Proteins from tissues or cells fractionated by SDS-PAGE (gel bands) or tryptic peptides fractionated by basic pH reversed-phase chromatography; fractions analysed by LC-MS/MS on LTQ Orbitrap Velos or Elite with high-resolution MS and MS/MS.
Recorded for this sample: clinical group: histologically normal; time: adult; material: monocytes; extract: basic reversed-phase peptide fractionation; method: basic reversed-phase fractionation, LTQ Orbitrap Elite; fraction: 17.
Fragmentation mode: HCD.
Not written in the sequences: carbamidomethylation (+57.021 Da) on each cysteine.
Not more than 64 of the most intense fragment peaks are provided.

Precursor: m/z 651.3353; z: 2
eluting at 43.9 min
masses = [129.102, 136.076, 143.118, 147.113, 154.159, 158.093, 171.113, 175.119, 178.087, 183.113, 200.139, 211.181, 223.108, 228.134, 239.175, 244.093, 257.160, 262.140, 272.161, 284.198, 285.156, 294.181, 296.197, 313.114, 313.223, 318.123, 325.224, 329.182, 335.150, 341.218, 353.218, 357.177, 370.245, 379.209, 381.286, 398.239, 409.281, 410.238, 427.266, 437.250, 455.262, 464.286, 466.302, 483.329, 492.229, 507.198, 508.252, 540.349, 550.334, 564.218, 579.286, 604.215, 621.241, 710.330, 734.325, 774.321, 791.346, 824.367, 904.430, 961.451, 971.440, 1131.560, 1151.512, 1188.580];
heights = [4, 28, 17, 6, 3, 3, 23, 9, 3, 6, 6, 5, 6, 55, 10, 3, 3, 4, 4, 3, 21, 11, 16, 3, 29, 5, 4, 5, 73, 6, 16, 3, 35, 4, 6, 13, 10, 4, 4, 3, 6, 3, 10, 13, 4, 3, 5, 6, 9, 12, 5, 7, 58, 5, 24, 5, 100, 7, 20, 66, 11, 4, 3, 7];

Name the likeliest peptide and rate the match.
#1 LGGLGLGLGGGDCR: 99%

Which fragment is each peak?
ion	m/z
a2+	143.118
y1-NH3+	158.093
b2+	171.113
y1+	175.119
a3+	200.139
b3+	228.134
internal LGL	284.198
internal GGLG	285.156
a4+	313.223
y2-NH3+	318.123
y2+	335.150
b4+	341.218
a5+	370.245
b5+	398.239
y4+	507.198
b7-H2O+	550.334
y5+	564.218
y6-NH3+	604.215
y6+	621.241
y7+	734.325
y8-NH3+	774.321
y8+	791.346
y9+	904.430
y10+	961.451
y12+	1131.560
y13+	1188.580

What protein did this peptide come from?
Aflatoxin B1 aldehyde reductase member 2 (AKR7A2, O43488), residues 86 to 99.

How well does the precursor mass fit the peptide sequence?
Computed m/z 651.3352, giving +0.2 ppm error.

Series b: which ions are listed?
b2, b3, b4 and b5.